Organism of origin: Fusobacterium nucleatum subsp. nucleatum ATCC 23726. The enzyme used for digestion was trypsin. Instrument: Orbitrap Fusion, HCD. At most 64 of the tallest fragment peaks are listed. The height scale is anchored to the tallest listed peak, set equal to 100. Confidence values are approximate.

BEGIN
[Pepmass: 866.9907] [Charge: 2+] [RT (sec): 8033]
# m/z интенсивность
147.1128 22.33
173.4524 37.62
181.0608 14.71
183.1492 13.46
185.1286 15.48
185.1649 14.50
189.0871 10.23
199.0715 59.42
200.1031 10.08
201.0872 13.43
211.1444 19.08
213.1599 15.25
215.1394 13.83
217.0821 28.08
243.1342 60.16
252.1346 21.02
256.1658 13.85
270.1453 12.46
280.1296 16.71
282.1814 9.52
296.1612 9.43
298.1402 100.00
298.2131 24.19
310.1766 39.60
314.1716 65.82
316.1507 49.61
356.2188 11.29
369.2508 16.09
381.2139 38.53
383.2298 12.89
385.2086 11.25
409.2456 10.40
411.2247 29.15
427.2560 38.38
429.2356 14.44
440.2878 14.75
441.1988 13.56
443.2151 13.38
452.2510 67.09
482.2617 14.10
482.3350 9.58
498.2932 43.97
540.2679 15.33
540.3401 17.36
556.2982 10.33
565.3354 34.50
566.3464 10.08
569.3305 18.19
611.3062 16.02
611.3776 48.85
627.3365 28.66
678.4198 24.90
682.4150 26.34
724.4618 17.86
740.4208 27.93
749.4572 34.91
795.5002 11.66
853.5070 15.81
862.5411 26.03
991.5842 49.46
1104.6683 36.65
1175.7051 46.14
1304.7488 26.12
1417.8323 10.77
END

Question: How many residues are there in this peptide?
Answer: 16 amino acid residues.

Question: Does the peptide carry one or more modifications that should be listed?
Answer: Nope.

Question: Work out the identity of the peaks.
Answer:
mz,ion
147.1128,y1 +K
310.1766,y2 +Y
381.2139,y3 +A
452.2510,y4 +A
565.3354,y5 +L
678.4198,y6 +L
749.4572,y7 +A
862.5411,y8 +L
991.5842,y9 +E
1104.6683,y10 +I
1175.7051,y11 +A
1304.7488,y12 +E
1417.8323,y13 +L
217.0821,b2 +ES
316.1507,b3 +V
429.2356,b4 +L
199.0715,b2-H2O
298.1402,b3-H2O
411.2247,b4-H2O
540.2679,b5-H2O
611.3062,b6-H2O
189.0871,a2
185.1286,internal AI
185.1649,internal VL-CO
201.0872,internal EA
213.1599,internal VL
215.1394,internal LE-CO
243.1342,internal LE
256.1658,internal LAA
296.1612,internal LEA-H2O
298.2131,internal LAL
314.1716,internal LEA
356.2188,internal IEL
369.2508,internal ALLA
427.2560,internal LEAI
443.2151,internal EAIE

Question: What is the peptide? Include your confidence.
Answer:
* ESVLEAIELALLAAYK - 99%